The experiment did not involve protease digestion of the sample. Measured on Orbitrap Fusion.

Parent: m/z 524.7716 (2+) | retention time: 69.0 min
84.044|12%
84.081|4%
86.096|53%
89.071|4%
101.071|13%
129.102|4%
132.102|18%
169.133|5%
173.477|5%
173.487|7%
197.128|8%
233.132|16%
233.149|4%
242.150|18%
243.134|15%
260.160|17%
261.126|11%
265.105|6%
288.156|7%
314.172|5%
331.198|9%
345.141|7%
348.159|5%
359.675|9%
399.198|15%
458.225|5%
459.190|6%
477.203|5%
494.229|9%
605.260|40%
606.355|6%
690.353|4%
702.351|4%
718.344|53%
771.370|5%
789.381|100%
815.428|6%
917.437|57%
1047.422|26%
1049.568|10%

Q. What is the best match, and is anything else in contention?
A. {"M[Oxidation]ISEQIAQL": "99%"}

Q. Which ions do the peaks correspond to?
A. 789.381: b7 | 917.437: b8 | 718.344: b6 | 86.096: imm L/I | 605.260: b5 | 132.102: y1 | 242.150: y2-H2O | 260.160: y2 | 233.132: a2 | 243.134: y2-NH3 | 101.071: imm Q | 84.044: imm E-H2O | 261.126: b2 | 331.198: y3 | 197.128: b2-CH4SO | 345.141: internal-SEQ | 459.190: b4-H2O | 348.159: b3 | 771.370: b7-H2O | 314.172: y3-NH3 | 477.203: b4 | 458.225: internal-ISEQ | 690.353: a6

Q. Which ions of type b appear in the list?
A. b2, b3, b4, b5, b6, b7 and b8.

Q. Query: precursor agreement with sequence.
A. A theoretical m/z of 524.7708 puts the error at +1.5 ppm.

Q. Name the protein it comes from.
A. Collagen alpha-3(IX) chain (COL9A3, Q14050), residues 532 to 540.